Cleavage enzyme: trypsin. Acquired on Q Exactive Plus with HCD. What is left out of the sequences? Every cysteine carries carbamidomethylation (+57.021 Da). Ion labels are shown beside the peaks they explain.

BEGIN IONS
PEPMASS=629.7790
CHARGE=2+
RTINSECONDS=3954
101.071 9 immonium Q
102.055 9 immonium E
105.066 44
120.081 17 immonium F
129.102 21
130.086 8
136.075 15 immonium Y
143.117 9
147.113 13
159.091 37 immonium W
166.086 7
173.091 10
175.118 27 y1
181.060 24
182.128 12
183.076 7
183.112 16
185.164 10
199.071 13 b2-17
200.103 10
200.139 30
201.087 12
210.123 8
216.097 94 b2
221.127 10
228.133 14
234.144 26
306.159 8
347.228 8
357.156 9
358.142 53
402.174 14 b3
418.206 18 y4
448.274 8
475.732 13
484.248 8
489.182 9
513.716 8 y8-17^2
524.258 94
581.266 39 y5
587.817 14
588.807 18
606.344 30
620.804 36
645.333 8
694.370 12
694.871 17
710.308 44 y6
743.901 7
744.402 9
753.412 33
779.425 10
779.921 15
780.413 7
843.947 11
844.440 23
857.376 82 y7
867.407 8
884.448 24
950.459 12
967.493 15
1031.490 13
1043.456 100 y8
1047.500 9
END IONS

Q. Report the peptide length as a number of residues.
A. It contains 10 residues.

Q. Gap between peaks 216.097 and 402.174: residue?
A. Difference 186.077, in line with tryptophan (W) (residue mass 186.079).

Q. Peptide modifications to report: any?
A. Modifications to report: none.

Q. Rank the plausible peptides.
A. SQWFEYGGER
How sure: very high, 99%
Runners-up: none
Likely also present: QVM[Oxidation]MFSATLSK (2+), giving 147.113 y1 | 228.133 b2 | 234.144 y2 | 347.228 y3 | 448.274 y4 | 606.344 y6 | 753.412 y7 | 884.448 y8 | 1031.490 y9